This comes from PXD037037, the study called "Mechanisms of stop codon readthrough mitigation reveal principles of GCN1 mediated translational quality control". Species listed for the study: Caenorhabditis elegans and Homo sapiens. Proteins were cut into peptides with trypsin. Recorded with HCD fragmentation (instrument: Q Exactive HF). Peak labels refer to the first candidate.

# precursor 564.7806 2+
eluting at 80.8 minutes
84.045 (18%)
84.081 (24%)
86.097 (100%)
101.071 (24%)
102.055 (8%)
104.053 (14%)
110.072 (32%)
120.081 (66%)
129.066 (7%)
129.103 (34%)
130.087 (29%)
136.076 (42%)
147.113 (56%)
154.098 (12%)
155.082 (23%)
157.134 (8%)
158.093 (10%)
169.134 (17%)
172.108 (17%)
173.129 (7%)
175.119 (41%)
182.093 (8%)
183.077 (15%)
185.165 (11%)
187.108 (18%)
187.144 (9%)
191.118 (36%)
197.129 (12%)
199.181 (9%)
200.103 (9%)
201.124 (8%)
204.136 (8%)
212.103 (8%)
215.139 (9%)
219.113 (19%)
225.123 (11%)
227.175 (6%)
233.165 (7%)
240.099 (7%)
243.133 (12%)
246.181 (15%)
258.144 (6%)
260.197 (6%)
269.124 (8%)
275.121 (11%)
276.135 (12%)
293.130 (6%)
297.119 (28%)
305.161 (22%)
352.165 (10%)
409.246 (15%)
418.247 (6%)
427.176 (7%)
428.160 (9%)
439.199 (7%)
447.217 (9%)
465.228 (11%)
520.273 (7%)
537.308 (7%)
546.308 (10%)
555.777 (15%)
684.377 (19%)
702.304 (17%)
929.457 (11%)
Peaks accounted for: 84.045 (imm Q-NH3), 84.081 (imm K-NH3), 101.071 (a1), 104.053 (imm M), 120.081 (imm F), 129.066 (internal AG), 129.103 (y1-H2O), 130.087 (y1-NH3), 136.076 (imm Y), 147.113 (y1), 172.108 (a2), 182.093 (b2-H2O), 183.077 (b2-NH3), 200.103 (b2), 240.099 (b3-NH3), 246.181 (y2), 276.135 (internal FQ), 297.119 (b4-NH3), 409.246 (y3), 427.176 (b5-H2O), 428.160 (b5-NH3), 439.199 (internal FQY), 465.228 (y8^2), 520.273 (y4-NH3), 537.308 (y4), 555.777 (prec-H2O^2), 684.377 (y5), 702.304 (b7-H2O), 929.457 (y8)
Top hit: QAGGMFQYVK
Confidence: 99%
Also possible: none close
Chemical formula: C51H77N13O14S; Calculated monoisotopic mass: 1127.5434 Da; Error: +2.9 ppm; Cleavages seen: 6 of 9; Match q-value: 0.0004; Source protein: BRO1 domain-containing protein BROX homolog (B0507.2, Q22885); Species: Caenorhabditis elegans; Residues the ladder does not order: Q1-A2, G3-M5